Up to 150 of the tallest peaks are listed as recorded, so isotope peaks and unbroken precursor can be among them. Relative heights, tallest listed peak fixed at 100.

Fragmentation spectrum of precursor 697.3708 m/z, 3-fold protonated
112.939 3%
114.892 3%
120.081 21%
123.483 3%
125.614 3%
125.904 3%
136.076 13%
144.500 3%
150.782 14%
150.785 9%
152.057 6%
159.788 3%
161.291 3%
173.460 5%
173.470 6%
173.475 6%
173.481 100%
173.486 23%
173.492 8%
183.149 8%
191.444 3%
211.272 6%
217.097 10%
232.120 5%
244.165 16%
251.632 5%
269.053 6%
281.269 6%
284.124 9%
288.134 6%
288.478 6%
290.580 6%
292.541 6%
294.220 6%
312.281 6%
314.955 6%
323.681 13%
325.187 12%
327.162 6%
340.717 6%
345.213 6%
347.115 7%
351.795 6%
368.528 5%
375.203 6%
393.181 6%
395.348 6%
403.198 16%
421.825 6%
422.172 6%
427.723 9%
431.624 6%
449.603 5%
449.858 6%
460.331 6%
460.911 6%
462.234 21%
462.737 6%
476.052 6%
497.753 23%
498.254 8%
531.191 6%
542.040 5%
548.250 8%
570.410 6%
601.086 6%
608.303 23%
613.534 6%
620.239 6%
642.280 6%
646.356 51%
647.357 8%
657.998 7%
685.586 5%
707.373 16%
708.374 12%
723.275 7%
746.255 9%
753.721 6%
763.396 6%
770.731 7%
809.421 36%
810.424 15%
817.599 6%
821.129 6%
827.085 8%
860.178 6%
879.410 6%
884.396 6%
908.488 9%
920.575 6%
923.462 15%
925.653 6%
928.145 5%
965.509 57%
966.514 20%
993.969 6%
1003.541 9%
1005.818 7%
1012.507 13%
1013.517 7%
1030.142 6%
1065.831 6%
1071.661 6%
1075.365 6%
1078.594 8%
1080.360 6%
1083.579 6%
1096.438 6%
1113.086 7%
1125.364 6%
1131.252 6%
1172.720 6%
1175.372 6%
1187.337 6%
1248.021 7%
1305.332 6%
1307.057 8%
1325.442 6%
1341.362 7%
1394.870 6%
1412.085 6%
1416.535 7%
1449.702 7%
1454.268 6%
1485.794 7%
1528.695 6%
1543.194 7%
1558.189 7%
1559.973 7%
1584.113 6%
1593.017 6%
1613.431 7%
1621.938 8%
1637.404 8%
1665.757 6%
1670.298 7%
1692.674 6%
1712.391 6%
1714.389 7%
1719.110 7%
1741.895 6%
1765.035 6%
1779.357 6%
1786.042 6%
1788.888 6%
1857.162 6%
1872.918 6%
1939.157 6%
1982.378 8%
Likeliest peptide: PLNPADVFSALGVYPGFTPK (prob. 0.99)
Modifications: none; Matched intensity: 30%; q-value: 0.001; Precursor neutral mass: 2089.091 Da; Stretches of unproven order: P1-N3, P4-D6, F8-A10, P15-F17, P19-K20
Ion assignments: [(965.509, "y9"), (646.356, "y6"), (809.421, "y7"), (608.303, "b6"), (120.081, "immonium F"), (966.514, "y9 isotope"), (244.165, "y2"), (403.198, "int(PGFT)"), (707.373, "b7"), (810.424, "y7 isotope"), (923.462, "b9-H2O"), (323.681, "y6++"), (136.076, "immonium Y"), (1012.507, "b10"), (325.187, "b3"), (708.374, "b7 isotope"), (284.124, "int(PAD)"), (908.488, "y8"), (183.149, "a2"), (647.357, "y6 isotope"), (1078.594, "y10"), (1013.517, "b10 isotope"), (345.213, "y3")]

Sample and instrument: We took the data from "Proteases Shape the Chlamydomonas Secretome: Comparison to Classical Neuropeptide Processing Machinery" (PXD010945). Taxon: Chlamydomonas reinhardtii. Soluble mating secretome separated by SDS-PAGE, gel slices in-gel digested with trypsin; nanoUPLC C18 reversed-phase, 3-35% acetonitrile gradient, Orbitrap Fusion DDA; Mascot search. The sample: material: soluble secretome of mating gametes; extract: SDS-PAGE gel slice, tryptic digest. Digestion enzyme: trypsin. Acquisition details: instrument Orbitrap Fusion, fragmentation HCD.